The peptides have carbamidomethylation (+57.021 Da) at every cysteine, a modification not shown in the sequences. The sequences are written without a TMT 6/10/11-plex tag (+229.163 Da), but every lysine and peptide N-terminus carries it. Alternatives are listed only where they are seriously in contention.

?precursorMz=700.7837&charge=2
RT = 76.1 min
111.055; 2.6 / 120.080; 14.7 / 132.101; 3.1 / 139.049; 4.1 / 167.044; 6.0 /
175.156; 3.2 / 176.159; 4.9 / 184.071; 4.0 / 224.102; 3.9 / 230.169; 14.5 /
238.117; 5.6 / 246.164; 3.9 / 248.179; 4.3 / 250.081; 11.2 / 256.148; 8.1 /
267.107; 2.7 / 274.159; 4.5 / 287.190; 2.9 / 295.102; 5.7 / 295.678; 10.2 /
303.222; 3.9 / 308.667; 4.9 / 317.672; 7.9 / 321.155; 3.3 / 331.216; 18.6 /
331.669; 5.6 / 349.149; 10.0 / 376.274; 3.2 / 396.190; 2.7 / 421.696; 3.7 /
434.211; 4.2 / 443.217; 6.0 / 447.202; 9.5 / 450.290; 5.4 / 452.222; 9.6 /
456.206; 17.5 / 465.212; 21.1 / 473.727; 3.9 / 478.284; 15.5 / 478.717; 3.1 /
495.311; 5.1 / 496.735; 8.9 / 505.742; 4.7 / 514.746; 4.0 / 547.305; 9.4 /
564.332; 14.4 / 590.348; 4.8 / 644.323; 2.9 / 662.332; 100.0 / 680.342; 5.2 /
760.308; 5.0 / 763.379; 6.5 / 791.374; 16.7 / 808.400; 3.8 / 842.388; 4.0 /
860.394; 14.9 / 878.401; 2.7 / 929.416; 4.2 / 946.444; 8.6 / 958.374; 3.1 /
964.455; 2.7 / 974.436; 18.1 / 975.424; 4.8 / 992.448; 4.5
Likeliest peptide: TFS[Phospho]DES[Phospho]NVL - secure, 99%
Precursor mass error: +1.1 ppm
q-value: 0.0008
Protein: Phospholipid-transporting ATPase IG (ATP11C, Q8NB49)
Protein's organism: Homo sapiens
Measured neutral mass: 1399.553 Da
Order not shown by the fragments: S3-D4, E5-V8
Labelled peaks: 662.332 b4-98, 331.216 b1, 791.374 b5-98, 478.284 b2, 120.080 imm(F), 230.169 intact tag, 547.305 b3-98, 450.290 a2, 760.308 b4, 303.222 a1, 132.101 y1, 958.374 b6-98

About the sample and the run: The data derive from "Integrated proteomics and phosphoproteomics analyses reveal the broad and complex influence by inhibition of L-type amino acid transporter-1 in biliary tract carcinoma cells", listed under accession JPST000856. The sample derives from Homo sapiens. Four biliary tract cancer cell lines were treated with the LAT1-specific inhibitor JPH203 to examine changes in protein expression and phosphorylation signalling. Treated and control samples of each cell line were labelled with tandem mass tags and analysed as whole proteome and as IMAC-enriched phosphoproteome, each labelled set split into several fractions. Sample details: strain: KKU-100; material: biliary tract cancer cells; extract: IMAC phosphopeptide enrichment. Protein cleavage by trypsin. Analysis was carried out on Q Exactive.